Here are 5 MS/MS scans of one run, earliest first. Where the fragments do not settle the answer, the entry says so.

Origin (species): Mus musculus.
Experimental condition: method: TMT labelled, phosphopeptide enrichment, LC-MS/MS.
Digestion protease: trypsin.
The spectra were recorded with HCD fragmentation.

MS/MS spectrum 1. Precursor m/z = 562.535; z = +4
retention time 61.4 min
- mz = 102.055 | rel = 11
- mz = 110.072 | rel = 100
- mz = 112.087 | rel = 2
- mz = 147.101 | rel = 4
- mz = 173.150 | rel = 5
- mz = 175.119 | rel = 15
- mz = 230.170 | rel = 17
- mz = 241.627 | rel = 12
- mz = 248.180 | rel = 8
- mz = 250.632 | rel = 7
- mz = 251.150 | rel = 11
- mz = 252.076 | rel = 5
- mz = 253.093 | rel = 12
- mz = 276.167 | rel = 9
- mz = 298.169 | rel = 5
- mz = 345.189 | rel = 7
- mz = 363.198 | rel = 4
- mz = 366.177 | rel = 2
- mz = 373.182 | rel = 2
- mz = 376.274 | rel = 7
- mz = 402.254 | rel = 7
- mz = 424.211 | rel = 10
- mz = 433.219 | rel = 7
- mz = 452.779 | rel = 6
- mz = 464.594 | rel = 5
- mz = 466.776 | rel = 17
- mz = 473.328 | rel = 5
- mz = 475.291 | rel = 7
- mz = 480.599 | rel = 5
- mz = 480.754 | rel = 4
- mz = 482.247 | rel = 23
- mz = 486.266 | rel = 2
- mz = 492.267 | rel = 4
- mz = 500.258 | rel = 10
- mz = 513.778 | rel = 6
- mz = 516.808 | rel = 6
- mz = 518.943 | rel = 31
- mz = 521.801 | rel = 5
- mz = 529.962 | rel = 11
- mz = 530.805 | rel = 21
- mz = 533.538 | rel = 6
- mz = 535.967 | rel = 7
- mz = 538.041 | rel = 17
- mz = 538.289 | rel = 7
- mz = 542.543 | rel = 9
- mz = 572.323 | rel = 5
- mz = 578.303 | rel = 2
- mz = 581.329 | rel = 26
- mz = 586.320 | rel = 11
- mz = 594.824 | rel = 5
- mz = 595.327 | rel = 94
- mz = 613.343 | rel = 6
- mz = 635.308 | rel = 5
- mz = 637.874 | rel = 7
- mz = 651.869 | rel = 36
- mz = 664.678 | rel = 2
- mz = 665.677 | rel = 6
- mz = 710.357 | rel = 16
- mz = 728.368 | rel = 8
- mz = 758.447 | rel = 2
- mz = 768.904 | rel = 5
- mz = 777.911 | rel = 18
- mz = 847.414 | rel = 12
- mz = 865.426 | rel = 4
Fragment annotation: 175.119 -> y1 | 276.167 -> y2 | 402.254 -> b3^2 | 466.776 -> b4^2 | 530.805 -> b5^2 | 595.327 -> b6^2 | 651.869 -> b7^2 | 480.599 -> b8^3 | 777.911 -> b9^2 | 518.943 -> b9^3 | 345.189 -> y3-98 | 482.247 -> y4-98 | 241.627 -> y4-98^2 | 298.169 -> y5-98^2 | 710.357 -> y6-98 | 847.414 -> y7-98 | 424.211 -> y7-98^2 | 480.754 -> y8-98^2 | 521.801 -> b5-18^2 | 586.320 -> b6-18^2 | 768.904 -> b9-18^2 | 538.041 -> parent-98^4 | 251.150 -> internal LH | 253.093 -> internal HD | 366.177 -> internal LHD | 102.055 -> imm E | 110.072 -> imm H | 112.087 -> imm R-17 | 230.170 -> intact tag | 538.289 -> parent-98^4 iso1
Possible identities: {"[+229.1629]-SK[+229.1629]EEQELHDIHS[+79.9663]TR": "90%"}
Protein: Neuronal membrane glycoprotein M6-a (Gpm6a, P35802); Precursor neutral mass: 2246.111 Da; Order taken from the database: S1-E3, I10-S12

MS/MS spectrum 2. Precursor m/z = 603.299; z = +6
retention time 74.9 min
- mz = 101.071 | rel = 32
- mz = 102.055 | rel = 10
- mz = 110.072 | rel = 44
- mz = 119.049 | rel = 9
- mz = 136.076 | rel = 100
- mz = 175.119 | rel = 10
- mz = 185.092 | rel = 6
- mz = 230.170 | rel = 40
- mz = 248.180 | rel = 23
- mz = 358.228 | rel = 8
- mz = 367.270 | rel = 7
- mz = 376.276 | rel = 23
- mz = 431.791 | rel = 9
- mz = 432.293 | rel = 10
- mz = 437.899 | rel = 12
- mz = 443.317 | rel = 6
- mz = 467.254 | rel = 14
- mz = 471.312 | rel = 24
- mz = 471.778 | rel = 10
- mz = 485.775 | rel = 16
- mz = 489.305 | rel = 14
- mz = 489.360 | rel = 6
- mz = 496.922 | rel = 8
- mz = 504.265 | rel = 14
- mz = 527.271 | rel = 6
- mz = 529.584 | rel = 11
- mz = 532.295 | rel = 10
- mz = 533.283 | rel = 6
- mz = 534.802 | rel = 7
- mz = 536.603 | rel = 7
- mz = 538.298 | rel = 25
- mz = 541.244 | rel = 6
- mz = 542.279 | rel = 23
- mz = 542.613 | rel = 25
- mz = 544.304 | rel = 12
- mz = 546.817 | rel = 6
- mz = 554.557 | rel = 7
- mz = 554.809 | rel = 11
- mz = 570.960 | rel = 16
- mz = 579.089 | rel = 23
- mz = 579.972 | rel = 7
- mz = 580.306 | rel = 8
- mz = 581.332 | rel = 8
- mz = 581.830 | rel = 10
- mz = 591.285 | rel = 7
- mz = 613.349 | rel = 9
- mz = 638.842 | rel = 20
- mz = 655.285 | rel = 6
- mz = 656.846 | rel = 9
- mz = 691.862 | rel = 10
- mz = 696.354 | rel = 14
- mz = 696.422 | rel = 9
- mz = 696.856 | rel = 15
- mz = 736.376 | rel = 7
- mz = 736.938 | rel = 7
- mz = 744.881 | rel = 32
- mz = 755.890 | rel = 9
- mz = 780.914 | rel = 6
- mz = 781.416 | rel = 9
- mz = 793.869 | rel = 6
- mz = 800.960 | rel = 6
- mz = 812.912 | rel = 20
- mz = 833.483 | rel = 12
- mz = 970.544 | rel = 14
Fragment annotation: 376.276 -> y1 | 367.270 -> y2^2 | 431.791 -> y3^2 | 489.305 -> y4^2 | 546.817 -> y5^2 | 793.869 -> y9^2 | 529.584 -> y9^3 | 358.228 -> b2 | 471.312 -> b3 | 696.422 -> b5 | 833.483 -> b6 | 970.544 -> b7 | 485.775 -> b7^2 | 437.899 -> b10^3 | 691.862 -> b11^2 | 755.890 -> b12^2 | 504.265 -> b12^3 | 812.912 -> b13^2 | 542.279 -> b13^3 | 579.972 -> b14^3 | 581.332 -> y6-98^2 | 638.842 -> y7-98^2 | 696.354 -> y8-98^2 | 744.881 -> y9-98^2 | 443.317 -> a3 | 541.244 -> internal PPM[+15.9949]AQ | 655.285 -> internal PPM[+15.9949]AQN | 101.071 -> imm Q | 102.055 -> imm E | 110.072 -> imm H | 136.076 -> imm Y | 230.170 -> intact tag | 542.613 -> b13^3 iso1 | 580.306 -> b14^3 iso1 | 581.830 -> y6-98^2 iso1 | 696.856 -> y8-98^2 iso1
Possible identities: {"[+229.1629]-AGIPQHHPPM[+15.9949]AQNLQYPDDS[+79.9663]DDEK[+229.1629]K[+229.1629]": "99%"}
Protein: Nectin-1 (Nectin1, Q9JKF6); Precursor neutral mass: 3613.750 Da; Order taken from the database: A1-G2, P4-Q5, P8-M10, Q15-Y16, P17-S20

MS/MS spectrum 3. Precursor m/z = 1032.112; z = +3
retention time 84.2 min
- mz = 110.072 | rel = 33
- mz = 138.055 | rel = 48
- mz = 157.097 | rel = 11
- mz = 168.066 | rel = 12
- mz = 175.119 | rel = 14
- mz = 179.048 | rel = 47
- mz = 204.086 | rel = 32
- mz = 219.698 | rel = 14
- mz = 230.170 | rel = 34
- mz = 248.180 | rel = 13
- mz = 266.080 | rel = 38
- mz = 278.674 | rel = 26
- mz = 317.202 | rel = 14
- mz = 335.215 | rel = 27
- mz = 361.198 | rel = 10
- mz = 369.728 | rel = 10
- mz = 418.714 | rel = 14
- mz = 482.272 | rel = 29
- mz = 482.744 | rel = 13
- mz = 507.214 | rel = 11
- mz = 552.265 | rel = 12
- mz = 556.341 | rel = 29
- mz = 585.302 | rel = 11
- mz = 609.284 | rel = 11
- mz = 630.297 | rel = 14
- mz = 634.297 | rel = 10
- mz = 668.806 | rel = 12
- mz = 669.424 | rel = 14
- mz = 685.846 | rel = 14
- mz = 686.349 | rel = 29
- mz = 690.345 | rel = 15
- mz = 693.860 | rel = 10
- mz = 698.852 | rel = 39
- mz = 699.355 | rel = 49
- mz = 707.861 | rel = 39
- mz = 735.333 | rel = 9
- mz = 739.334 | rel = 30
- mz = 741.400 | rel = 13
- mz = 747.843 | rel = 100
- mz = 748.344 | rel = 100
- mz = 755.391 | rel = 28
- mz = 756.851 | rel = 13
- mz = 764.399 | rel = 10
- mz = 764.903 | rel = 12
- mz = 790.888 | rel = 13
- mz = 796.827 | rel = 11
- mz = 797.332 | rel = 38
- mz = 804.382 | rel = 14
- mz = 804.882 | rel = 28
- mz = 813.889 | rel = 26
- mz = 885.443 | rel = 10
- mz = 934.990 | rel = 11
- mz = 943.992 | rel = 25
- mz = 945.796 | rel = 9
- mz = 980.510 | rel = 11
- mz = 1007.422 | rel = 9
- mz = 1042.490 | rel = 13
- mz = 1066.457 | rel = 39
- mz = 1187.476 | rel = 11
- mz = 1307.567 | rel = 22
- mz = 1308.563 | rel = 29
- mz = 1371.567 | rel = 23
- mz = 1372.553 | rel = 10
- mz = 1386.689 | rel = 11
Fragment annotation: 179.048 -> y1 | 266.080 -> y2 | 1187.476 -> y11 | 1371.567 -> y13 | 317.202 -> b1 | 1066.457 -> y10-64 | 1307.567 -> y13-64 | 556.341 -> b3-98 | 278.674 -> b3-98^2 | 669.424 -> b4-98 | 335.215 -> b4-98^2 | 418.714 -> b5-98^2 | 482.744 -> b6-98^2 | 634.297 -> b9-98^2 | 756.851 -> b12-98^2 | 796.827 -> b12-18^2 | 110.072 -> imm H | 230.170 -> intact tag | 1308.563 -> y13-64 iso1
Possible identities: {"[+229.1629]-SRT[+79.9663]LS[+79.9663]QSSESGTLPSGPPGHTM[+15.9949]EVSC[+57.0215]": "80%", "[+229.1629]-S[+79.9663]RTLS[+79.9663]QSSESGTLPSGPPGHTM[+15.9949]EVSC[+57.0215]": "5%"}
Protein: Protein NDRG2 (Ndrg2, Q9QYG0); Precursor neutral mass: 3093.314 Da

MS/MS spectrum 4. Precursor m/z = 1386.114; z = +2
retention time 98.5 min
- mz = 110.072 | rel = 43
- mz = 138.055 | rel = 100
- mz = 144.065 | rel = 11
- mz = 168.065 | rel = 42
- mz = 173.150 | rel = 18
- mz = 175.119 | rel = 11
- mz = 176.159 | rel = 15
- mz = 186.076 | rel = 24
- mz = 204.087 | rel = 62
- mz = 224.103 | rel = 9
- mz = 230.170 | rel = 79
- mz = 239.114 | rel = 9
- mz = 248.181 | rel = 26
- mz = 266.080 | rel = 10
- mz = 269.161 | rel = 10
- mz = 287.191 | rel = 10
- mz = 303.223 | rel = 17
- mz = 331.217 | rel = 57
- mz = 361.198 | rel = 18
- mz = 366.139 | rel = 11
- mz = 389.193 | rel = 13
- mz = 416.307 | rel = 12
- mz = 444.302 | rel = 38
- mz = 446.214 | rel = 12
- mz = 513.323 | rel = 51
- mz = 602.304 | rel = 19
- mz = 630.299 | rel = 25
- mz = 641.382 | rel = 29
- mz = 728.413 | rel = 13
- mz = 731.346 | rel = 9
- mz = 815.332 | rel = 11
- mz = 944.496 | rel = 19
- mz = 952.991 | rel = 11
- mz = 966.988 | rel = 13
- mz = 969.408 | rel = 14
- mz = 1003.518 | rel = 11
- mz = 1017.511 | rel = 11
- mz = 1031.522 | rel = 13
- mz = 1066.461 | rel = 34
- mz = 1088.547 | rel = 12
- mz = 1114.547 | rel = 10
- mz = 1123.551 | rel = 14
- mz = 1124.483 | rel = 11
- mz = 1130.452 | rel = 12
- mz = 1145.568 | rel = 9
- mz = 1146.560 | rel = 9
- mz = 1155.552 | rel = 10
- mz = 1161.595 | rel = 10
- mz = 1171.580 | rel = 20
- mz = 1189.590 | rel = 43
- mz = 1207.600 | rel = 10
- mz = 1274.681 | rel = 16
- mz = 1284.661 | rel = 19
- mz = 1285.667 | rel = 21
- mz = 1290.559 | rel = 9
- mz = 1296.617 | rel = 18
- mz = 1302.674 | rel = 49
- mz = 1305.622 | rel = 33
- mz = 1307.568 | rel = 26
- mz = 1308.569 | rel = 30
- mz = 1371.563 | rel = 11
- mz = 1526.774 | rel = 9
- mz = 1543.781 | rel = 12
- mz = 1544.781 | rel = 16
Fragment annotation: 266.080 -> y2 | 1130.452 -> y10 | 1371.563 -> y13 | 331.217 -> b1 | 444.302 -> b2 | 815.332 -> y7-64 | 969.408 -> y9-64 | 1066.461 -> y10-64 | 1307.568 -> y13-64 | 513.323 -> b3-98 | 641.382 -> b4-98 | 728.413 -> b5-98 | 944.496 -> b7-98 | 1031.522 -> b8-98 | 1088.547 -> b9-98 | 1189.590 -> b10-98 | 1302.674 -> b11-98 | 1543.781 -> b14-98 | 303.223 -> a1 | 416.307 -> a2 | 389.193 -> internal PPGH | 110.072 -> imm H | 230.170 -> intact tag | 1308.569 -> y13-64 iso1 | 1544.781 -> b14-98 iso1
Possible identities: {"[+229.1629]-TLS[+79.9663]QSSESGTLPSGPPGHTM[+15.9949]EVSC[+57.0215]": "75%", "[+229.1629]-TLSQS[+79.9663]SESGTLPSGPPGHTM[+15.9949]EVSC[+57.0215]": "5%", "[+229.1629]-TLSQSS[+79.9663]ESGTLPSGPPGHTM[+15.9949]EVSC[+57.0215]": "5%"}
Protein: Protein NDRG2 (Ndrg2, Q9QYG0); Precursor neutral mass: 2770.213 Da

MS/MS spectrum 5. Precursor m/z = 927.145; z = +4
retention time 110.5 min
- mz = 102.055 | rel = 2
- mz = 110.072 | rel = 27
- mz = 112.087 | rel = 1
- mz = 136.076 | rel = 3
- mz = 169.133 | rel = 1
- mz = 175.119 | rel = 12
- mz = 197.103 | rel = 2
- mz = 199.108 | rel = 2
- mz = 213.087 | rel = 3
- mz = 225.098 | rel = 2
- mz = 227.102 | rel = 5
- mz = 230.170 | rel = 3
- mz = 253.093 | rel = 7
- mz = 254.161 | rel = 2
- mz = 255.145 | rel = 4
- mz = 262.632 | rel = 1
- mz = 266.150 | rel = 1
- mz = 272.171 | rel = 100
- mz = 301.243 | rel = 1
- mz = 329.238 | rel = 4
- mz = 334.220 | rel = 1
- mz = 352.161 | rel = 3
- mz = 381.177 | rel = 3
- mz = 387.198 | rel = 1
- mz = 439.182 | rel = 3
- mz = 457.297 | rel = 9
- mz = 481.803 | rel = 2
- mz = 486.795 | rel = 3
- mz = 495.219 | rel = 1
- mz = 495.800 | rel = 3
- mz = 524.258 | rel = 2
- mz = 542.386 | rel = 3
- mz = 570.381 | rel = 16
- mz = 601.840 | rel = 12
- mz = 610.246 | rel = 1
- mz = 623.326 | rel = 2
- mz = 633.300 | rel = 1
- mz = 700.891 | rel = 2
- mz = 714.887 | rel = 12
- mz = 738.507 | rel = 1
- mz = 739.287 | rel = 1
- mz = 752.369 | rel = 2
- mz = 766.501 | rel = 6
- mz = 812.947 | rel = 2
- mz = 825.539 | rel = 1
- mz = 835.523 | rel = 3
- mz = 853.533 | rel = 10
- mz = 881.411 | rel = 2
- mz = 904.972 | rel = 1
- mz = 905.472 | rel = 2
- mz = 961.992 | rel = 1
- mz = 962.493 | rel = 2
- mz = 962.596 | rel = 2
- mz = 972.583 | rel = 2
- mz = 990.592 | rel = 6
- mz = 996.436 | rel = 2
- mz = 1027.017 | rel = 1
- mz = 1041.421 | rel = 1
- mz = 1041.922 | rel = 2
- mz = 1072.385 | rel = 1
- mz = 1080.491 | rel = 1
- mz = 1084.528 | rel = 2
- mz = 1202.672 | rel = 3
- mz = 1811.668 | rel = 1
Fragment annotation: 175.119 -> y1 | 272.171 -> y2 | 387.198 -> y3 | 524.258 -> y4 | 262.632 -> y4^2 | 623.326 -> y5 | 752.369 -> y6 | 881.411 -> y7 | 996.436 -> y8 | 329.238 -> b1 | 457.297 -> b2 | 570.381 -> b3 | 766.501 -> b5 | 853.533 -> b6 | 990.592 -> b7 | 495.800 -> b7^2 | 1202.672 -> b9 | 601.840 -> b9^2 | 714.887 -> b11^2 | 812.947 -> b13^2 | 254.161 -> y2-18 | 255.145 -> y2-17 | 835.523 -> b6-18 | 972.583 -> b7-18 | 486.795 -> b7-18^2 | 904.972 -> b15-98^2 | 961.992 -> b16-98^2 | 301.243 -> a1 | 542.386 -> a3 | 738.507 -> a5 | 825.539 -> a6 | 962.596 -> a7 | 197.103 -> internal SH-28 | 199.108 -> internal PE-28 | 213.087 -> internal PD | 225.098 -> internal SH | 227.102 -> internal PE | 253.093 -> internal HD | 352.161 -> internal VHD | 439.182 -> internal PDPE | 495.219 -> internal EEVH | 633.300 -> internal PVSHPD | 102.055 -> imm E | 110.072 -> imm H | 112.087 -> imm R-17 | 136.076 -> imm Y | 230.170 -> intact tag | 905.472 -> b15-98^2 iso1 | 962.493 -> b16-98^2 iso1
Possible identities: {"[+229.1629]-VQIPVSHPDPEPVS[+79.9663]DNEDDSY[+79.9663]DEEVHDPR": "50%", "[+229.1629]-VQIPVSHPDPEPVS[+79.9663]DNEDDS[+79.9663]YDEEVHDPR": "45%"}
Protein: Tight junction protein 1 (Tjp1, P39447); Precursor neutral mass: 3704.551 Da